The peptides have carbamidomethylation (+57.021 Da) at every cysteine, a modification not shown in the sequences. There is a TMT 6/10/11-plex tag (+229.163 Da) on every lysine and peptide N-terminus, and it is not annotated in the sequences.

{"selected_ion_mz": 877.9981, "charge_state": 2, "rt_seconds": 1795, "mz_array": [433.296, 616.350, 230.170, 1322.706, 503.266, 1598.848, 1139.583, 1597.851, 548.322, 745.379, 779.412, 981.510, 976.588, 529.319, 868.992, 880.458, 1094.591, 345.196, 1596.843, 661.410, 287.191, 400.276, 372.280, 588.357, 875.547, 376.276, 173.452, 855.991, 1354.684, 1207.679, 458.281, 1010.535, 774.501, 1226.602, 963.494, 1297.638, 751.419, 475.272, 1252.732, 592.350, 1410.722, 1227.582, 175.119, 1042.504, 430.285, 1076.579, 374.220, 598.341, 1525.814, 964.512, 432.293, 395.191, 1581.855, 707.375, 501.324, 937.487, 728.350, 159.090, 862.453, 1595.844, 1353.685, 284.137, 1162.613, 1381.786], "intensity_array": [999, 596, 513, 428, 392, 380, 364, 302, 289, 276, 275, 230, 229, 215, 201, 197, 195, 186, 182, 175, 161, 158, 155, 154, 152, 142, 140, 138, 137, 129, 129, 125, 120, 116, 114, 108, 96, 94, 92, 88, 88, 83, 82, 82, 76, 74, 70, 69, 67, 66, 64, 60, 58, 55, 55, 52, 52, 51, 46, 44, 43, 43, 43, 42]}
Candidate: GSELYTTLIDGK [secure]
Modifications: only the fixed ones; Theoretical neutral mass: 1753.9868 Da; Matched intensity: 59%; Cleavages seen: 11 of 11; Precursor neutral mass: 1753.982 Da
Marked peaks:
mz,ion
230.170,cleaved tag
287.191,b1
374.220,b2
376.276,y1
433.296,y2
475.272,a3
503.266,b3
548.322,y3
588.357,a4
598.341,b4-H2O
616.350,b4
661.410,y4
751.419,a5
774.501,y5
779.412,b5
862.453,b6-H2O
868.992,precursor-H2O++
875.547,y6
880.458,b6
963.494,b7-H2O
976.588,y7
981.510,b7
1076.579,b8-H2O
1094.591,b8
1207.679,b9
1252.732,y9
1322.706,b10
1381.786,y10
Probably co-isolated: DLASPPAEPWWTR, charge 2, m/z 877.96; its peaks: y1 175.119, b2 458.281, b3 529.319, y5 745.379, b8 1010.535, y8 1042.504, y10 1226.602, y11 1297.638, y12 1410.722

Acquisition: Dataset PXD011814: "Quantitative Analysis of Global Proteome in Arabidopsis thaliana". This sample is of Arabidopsis thaliana origin. The sample: material: seedling. Digestion: trypsin. Instrument: Q Exactive, HCD.